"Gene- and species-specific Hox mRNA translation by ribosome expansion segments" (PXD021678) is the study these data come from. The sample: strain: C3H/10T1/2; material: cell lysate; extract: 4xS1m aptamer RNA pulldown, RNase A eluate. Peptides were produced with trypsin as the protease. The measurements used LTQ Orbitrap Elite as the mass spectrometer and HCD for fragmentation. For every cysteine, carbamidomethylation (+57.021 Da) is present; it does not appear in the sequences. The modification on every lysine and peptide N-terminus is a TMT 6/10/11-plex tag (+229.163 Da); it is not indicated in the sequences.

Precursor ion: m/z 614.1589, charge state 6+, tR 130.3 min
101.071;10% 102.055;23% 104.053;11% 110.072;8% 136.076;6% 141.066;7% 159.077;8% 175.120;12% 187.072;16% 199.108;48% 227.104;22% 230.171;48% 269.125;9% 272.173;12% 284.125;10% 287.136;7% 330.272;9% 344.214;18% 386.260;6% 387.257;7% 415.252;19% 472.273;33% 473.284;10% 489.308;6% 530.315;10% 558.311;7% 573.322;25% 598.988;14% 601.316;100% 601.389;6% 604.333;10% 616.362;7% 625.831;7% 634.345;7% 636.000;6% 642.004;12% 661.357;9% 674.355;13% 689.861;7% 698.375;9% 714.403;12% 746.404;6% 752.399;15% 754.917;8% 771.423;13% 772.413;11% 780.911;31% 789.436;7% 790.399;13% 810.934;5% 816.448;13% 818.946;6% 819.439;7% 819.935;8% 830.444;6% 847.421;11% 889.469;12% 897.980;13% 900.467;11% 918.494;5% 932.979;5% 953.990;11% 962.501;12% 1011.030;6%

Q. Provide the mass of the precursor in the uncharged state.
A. A neutral mass of 3678.910 Da follows from (m/z − 1.00728) × 6.

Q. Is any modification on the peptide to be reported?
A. No, none.

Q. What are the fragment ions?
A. [(175.120, "y(1)"), (272.173, "y(2)"), (789.436, "y(6)"), (634.345, "y(10)++"), (698.375, "y(11)++"), (754.917, "y(12)++"), (818.946, "y(13)++"), (897.980, "y(15)++"), (598.988, "y(15)+++"), (962.501, "y(16)++"), (642.004, "y(16)+++"), (1011.030, "y(17)++"), (674.355, "y(17)+++"), (344.214, "b(1)"), (415.252, "b(2)"), (472.273, "b(3)"), (601.316, "b(4)"), (714.403, "b(5)"), (771.423, "b(6)"), (900.467, "b(7)"), (752.399, "b(10)++"), (780.911, "b(11)++"), (830.444, "b(12)++"), (772.413, "y(6)-NH3"), (625.831, "y(10)-NH3++"), (689.861, "y(11)-NH3++"), (746.404, "y(12)-NH3++"), (889.469, "y(15)-NH3++"), (953.990, "y(16)-NH3++"), (387.257, "a(2)"), (573.322, "a(4)"), (141.066, "internal GT-H2O"), (159.077, "internal GT"), (187.072, "internal GE"), (199.108, "internal PT"), (227.104, "internal PE"), (269.125, "internal GTQ-H2O"), (284.125, "internal PEG"), (287.136, "internal GTQ"), (489.308, "internal MK"), (530.315, "internal KDG"), (604.333, "internal MKD"), (661.357, "internal MKDG"), (101.071, "imm(Q)"), (102.055, "imm(E)"), (104.053, "imm(M)"), (110.072, "imm(H)"), (136.076, "imm(Y)"), (230.171, "intact tag")]

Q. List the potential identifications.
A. {"NAGEIGEMKDGVPEGTQLQAHRNPTYRPR": "near certain, 99%"}

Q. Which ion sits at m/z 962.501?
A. m/z: 962.501 | Ion: y(16)++ | Description: the last 16 residues (EGTQLQAHRNPTYRPR), charge 2+